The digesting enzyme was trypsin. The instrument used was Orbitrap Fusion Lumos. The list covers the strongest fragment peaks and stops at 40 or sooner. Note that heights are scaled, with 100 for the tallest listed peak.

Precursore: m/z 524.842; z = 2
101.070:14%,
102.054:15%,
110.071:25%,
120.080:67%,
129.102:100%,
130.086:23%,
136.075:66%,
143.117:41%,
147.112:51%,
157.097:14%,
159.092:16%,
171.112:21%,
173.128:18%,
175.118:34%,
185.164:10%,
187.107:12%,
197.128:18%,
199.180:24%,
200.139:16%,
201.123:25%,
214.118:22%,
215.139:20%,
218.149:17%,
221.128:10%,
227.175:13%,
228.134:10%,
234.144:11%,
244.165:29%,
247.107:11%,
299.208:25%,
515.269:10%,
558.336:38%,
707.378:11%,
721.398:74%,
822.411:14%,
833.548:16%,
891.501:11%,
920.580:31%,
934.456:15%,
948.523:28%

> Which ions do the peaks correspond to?
- 129.102: y1-H2O
- 130.086: y1-NH3
- 136.075: imm. Y
- 147.112: y1
- 200.139: y2-H2O
- 201.123: y2-NH3
- 218.149: y2
- 833.548: y7
- 920.580: y8

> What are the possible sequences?
1) KSYLLLLAK | almost certain